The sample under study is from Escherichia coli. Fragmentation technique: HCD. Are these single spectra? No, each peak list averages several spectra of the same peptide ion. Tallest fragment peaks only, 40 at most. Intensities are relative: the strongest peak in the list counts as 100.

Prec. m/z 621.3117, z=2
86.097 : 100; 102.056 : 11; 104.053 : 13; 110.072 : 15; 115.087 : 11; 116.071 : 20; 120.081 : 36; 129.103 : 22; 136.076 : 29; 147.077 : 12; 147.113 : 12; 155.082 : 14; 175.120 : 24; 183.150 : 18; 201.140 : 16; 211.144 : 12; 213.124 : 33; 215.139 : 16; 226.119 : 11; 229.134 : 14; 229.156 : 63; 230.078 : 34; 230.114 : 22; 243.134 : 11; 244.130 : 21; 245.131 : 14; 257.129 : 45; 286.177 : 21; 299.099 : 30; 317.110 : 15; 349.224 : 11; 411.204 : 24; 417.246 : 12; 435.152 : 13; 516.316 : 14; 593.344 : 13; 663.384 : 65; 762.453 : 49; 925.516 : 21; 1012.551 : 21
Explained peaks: immonium L/I at 86.097; immonium E at 102.056; immonium F at 120.081; immonium Y at 136.076; y_1 at 175.120; int(LE-CO) at 215.139; b_2 at 230.078; int(LE) at 243.134; b_3-H2O at 299.099; b_3 at 317.110; y_3 at 417.246; y_4 at 516.316; y_5 at 663.384; y_6 at 762.453; y_7 at 925.516; y_8 at 1012.551
Possible identities:
1. DNSYVFVLER - 99%
Modifications: none
Elemental formula: C56H84N14O18
Theoretical neutral mass: 1240.6088 Da
Intensity explained: 51%
Stretches of unproven order: D1-N2, L8-E9